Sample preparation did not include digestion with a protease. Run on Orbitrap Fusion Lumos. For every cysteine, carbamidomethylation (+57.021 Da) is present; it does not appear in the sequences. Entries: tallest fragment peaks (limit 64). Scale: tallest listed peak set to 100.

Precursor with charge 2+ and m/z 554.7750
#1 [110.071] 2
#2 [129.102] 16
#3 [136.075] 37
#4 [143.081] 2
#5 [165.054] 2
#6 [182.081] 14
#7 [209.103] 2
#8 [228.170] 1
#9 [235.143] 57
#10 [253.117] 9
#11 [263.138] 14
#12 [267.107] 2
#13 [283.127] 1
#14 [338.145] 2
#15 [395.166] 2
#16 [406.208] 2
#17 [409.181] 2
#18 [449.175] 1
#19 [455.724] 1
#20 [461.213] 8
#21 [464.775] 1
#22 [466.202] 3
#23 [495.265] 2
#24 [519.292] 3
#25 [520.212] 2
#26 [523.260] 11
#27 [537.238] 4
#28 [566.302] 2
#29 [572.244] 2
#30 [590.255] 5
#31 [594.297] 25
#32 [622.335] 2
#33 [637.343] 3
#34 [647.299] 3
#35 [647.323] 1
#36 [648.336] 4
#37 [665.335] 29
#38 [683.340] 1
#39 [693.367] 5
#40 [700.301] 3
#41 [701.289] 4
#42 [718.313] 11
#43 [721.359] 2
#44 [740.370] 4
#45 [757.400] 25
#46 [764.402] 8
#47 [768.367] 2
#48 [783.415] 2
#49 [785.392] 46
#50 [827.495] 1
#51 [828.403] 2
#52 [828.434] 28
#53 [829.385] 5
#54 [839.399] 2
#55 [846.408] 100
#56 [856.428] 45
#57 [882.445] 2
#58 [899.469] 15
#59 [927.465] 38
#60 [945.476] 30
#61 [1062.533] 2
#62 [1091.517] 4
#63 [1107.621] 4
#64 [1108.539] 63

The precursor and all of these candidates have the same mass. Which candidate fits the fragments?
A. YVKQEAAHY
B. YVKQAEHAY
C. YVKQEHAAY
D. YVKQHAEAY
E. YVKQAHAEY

YVKQEHAAY, labeled C. Matched fragment ions of the b and y series: 10 for A, 10 for B, 13 for C, 10 for D and 8 for E.

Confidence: very high, 99%
Annotation:
* 182.081 = y1
* 253.117 = y2
* 461.213 = y4
* 590.255 = y5
* 718.313 = y6
* 846.408 = y7
* 945.476 = y8
* 263.138 = b2
* 519.292 = b4
* 648.336 = b5
* 785.392 = b6
* 856.428 = b7
* 927.465 = b8
* 572.244 = y5-H2O
* 700.301 = y6-H2O
* 701.289 = y6-NH3
* 828.403 = y7-H2O
* 829.385 = y7-NH3
* 768.367 = b6-NH3
* 839.399 = b7-NH3
* 455.724 = b8-NH3 2+
* 235.143 = a2
* 757.400 = a6
* 828.434 = a7
* 899.469 = a8
* 1108.539 = p
* 143.081 = int. AA
* 209.103 = int. HA
* 228.170 = int. VK
* 267.107 = int. EH
* 338.145 = int. EHA
* 395.166 = int. QEH
* 409.181 = int. EHAA
* 466.202 = int. QEHA
* 523.260 = int. KQEH
* 110.071 = immonium H
* 136.075 = immonium Y